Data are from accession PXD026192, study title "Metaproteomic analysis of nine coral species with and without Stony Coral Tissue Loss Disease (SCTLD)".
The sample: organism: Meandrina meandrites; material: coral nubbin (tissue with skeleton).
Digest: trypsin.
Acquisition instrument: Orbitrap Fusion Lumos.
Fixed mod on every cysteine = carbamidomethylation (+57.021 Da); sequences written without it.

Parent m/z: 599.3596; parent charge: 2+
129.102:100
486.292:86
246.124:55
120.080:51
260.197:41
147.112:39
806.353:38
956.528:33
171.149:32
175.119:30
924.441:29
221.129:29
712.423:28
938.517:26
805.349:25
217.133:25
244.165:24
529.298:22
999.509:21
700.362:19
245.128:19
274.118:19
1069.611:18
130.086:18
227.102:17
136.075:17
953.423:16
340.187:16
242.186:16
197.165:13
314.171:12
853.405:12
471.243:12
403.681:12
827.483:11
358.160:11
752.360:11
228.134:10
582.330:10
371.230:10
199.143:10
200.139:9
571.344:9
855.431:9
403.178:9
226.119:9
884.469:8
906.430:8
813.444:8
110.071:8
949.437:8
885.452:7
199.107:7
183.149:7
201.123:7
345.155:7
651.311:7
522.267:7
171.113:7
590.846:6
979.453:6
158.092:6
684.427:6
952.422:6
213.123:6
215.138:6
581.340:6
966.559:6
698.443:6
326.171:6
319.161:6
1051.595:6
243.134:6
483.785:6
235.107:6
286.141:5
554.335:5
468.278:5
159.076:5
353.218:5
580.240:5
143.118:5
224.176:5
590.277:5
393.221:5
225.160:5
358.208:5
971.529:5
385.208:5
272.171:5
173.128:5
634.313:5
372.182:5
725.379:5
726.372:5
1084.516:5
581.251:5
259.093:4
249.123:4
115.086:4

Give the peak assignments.
  129.102 y1-H2O
  260.197 y2
  147.112 y1
  956.528 y8
  938.517 b8
  1069.611 y9
  130.086 y1-NH3
  242.186 b2
  827.483 y7
  371.230 b3
  110.071 immonium H
  590.846 prec-NH3(2+)
  1051.595 b9
  468.278 b4
  353.218 b3-H2O
  224.176 b2-H2O
  225.160 b2-NH3

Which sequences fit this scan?
KLEPHPHVIK (98%)

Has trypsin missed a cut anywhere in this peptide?
Yes: after K1 (1 in all).

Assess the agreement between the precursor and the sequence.
The error is +1.4 ppm relative to the theoretical m/z of 599.3588.

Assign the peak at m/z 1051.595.
m/z 1051.595 is labelled b9, which refers to the first 9 residues (KLEPHPHVI), charge 1+.

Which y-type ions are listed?
y1, y2, y7, y8 and y9.